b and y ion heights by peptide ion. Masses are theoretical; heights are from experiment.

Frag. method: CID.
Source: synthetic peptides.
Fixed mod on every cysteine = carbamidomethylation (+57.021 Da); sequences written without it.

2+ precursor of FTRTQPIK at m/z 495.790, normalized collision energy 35
147.1128 → 8 = y(1)
249.1234 → 3 = b(2)
260.1969 → 3 = y(2)
317.6690 → 6 = b(5) 2+
357.2496 → 43 = y(3)
366.1954 → 41 = b(6) 2+
371.7321 → 3 = y(6) 2+
405.2245 → 9 = b(3)
422.7374 → 20 = b(7) 2+
485.3082 → 6 = y(4)
506.2722 → 4 = b(4)
586.3559 → 8 = y(5)
634.3307 → 90 = b(5)
731.3835 → 3 = b(6)
742.4570 → 5 = y(6)
843.5047 → 3 = y(7)
844.4676 → 100 = b(7)

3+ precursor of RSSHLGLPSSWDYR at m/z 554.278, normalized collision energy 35
234.6193 → 2 = b(4) 2+
291.1613 → 8 = b(5) 2+
319.6721 → 59 = b(6) 2+
338.1823 → 63 = y(2)
376.2141 → 60 = b(7) 2+
424.7405 → 4 = b(8) 2+
453.2092 → 2 = y(3)
455.7063 → 53 = y(7) 2+
468.2314 → 24 = b(4)
511.7725 → 3 = b(10) 2+
512.2484 → 6 = y(8) 2+
581.3154 → 4 = b(5)
597.3011 → 7 = y(10) 2+
638.3369 → 13 = b(6)
639.2885 → 10 = y(4)
662.3256 → 100 = b(12) 2+
726.3206 → 7 = y(5)
743.8573 → 2 = b(13) 2+
751.4210 → 59 = b(7)
752.8626 → 21 = y(13) 2+
813.3526 → 9 = y(6)
910.4053 → 61 = y(7)
1023.4894 → 2 = y(8)
1080.5109 → 5 = y(9)

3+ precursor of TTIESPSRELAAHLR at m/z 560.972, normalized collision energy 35
175.1190 → 3 = y(1)
203.1026 → 6 = b(2)
288.2030 → 2 = y(2)
316.1867 → 2 = b(3)
340.7137 → 2 = y(6) 2+
425.2619 → 3 = y(3)
445.2293 → 3 = b(4)
496.2990 → 8 = y(4)
501.2485 → 2 = b(9) 2+
532.2613 → 2 = b(5)
567.3362 → 5 = y(5)
575.3280 → 16 = y(10) 2+
593.3091 → 2 = b(11) 2+
618.8440 → 21 = y(11) 2+
629.3141 → 1 = b(6)
683.3653 → 58 = y(12) 2+
716.3461 → 1 = b(7)
739.9073 → 100 = y(13) 2+
753.8992 → 1 = b(14) 2+
790.4312 → 6 = y(14) 2+
1001.4898 → 2 = b(9)

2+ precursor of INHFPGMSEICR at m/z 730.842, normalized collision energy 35
365.1932 → 12 = b(3)
448.2337 → 1 = y(3)
512.2616 → 22 = b(4)
548.7493 → 2 = y(9) 2+
617.2788 → 24 = y(10) 2+
664.3083 → 4 = y(5)
666.3358 → 2 = b(6)
674.3003 → 4 = y(11) 2+
795.3488 → 2 = y(6)
797.3763 → 2 = b(7)
852.3702 → 3 = y(7)
949.4230 → 100 = y(8)
1096.4915 → 17 = y(9)
1233.5503 → 1 = y(10)

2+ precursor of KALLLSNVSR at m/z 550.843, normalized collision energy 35
175.1190 → 2 = y(1)
200.1394 → 7 = b(2)
262.1510 → 4 = y(2)
313.2234 → 13 = b(3)
361.2194 → 4 = y(3)
426.3075 → 32 = b(4)
475.2623 → 14 = y(4)
539.3915 → 31 = b(5)
562.2944 → 76 = y(5)
626.4236 → 5 = b(6)
675.3784 → 100 = y(6)
788.4625 → 60 = y(7)
839.5349 → 5 = b(8)
901.5466 → 60 = y(8)
926.5670 → 5 = b(9)
972.5837 → 65 = y(9)